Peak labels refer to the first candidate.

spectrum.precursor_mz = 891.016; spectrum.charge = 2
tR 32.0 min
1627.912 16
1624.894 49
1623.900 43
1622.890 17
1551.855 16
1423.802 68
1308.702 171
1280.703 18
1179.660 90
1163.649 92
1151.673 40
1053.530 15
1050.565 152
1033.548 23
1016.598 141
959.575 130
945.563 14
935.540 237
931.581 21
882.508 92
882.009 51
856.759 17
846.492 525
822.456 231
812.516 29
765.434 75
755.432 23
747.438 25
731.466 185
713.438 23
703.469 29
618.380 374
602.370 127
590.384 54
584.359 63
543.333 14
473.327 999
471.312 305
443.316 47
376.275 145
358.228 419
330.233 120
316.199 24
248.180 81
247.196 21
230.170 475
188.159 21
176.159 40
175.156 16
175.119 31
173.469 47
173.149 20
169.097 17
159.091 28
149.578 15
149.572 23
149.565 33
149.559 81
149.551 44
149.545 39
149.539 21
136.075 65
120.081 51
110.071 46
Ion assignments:
376.275: y1+ +K(tmt)
473.327: y2+ +P
602.370: y3+ +E
765.434: y4+ +Y
822.456: y5+ +G
935.540: y6+ +L
1050.565: y7+ +D
1163.649: y8+ +I
1423.802: y10+ +LF
358.228: b1+ +(tmt)-Q
471.312: b2+ +L
618.380: b3+ +F
731.466: b4+ +I
846.492: b5+ +D
959.575: b6+ +L
1016.598: b7+ +G
1179.660: b8+ +Y
1308.702: b9+ +E
584.359: y3-H2O+
1033.548: y7-NH3+
330.233: a1+
443.316: a2+
590.384: a3+
703.469: a4+
931.581: a6+
1151.673: a8+
1280.703: a9+
882.009: parent-H2O++
882.508: parent-NH3++
120.081: imm F
136.075: imm Y
230.170: tag ion
Plausible peptides:
#1 (tmt)-QLFIDLGYEPK(tmt) [very strong, 99%]
PTMs: a TMT 6/10/11-plex tag on the N-terminus and a TMT 6/10/11-plex tag on K11
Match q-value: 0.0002
Organism: Chaetomium thermophilum
Precursor neutral mass: 1780.017 Da
Residues the ladder does not order: none

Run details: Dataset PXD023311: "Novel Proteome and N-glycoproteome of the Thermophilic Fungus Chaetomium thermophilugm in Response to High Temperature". Sample organism: Thermochaetoides thermophila. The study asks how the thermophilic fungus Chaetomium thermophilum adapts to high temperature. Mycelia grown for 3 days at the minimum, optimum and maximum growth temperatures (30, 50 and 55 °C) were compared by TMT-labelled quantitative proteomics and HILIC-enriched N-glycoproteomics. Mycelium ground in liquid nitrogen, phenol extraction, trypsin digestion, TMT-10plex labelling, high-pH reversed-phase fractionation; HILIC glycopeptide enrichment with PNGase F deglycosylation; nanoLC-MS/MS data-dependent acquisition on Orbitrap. Proteins were cut into peptides with trypsin. The measurements used Q Exactive Plus as the mass spectrometer and HCD for fragmentation.